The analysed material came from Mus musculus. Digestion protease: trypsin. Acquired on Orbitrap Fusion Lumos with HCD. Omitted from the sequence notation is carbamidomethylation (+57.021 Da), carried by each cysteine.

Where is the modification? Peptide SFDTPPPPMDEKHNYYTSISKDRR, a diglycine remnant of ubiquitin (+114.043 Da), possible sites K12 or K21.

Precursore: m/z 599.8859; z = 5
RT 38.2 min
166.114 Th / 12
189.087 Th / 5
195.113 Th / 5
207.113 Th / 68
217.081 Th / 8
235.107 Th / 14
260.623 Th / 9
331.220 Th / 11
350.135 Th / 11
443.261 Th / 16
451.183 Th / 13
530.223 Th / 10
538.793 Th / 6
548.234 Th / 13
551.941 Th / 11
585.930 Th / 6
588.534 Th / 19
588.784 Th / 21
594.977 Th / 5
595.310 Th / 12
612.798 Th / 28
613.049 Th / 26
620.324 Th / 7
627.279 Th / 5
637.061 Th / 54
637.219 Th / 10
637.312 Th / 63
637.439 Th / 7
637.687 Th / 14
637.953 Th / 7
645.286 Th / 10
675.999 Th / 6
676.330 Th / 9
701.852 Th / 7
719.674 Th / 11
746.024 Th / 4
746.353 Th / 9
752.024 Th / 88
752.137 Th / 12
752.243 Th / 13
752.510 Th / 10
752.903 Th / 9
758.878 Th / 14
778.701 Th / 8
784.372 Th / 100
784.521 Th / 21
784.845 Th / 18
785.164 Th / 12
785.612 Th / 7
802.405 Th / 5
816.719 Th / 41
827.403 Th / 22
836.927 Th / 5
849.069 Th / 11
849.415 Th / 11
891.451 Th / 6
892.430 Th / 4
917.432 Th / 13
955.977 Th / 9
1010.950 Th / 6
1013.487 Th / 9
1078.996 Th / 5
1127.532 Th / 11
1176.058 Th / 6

The ions y12³⁺ at 551.941, y11²⁺ at 758.878 and y12²⁺ at 827.403 fit K21 and not K12. The modification is assigned to K21: SFDTPPPPMDEKHNYYTSISK(gg)DRR.

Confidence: 99%
Assigned peaks:
166.114 → y2²⁺
189.087 → TS internal
195.113 → PP internal
207.113 → a2
217.081 → DT internal
235.107 → b2
331.220 → y2
350.135 → b3
443.261 → ISK(gg) internal
451.183 → b4
530.223 → b5-H2O
538.793 → y8²⁺
548.234 → b5
551.941 → y12³⁺
620.324 → y9²⁺
627.279 → b6-H2O
645.286 → b6
675.999 → y15³⁺
676.330 → y15³⁺ M+1
701.852 → y10²⁺
719.674 → y16³⁺
752.024 → y17³⁺
758.878 → y11²⁺
784.372 → y18³⁺
816.719 → y19³⁺
827.403 → y12²⁺
849.069 → y20³⁺
891.451 → y13²⁺
955.977 → y14²⁺
1010.950 → b17²⁺
1013.487 → y15²⁺
1078.996 → y16²⁺
1127.532 → y17²⁺
1176.058 → y18²⁺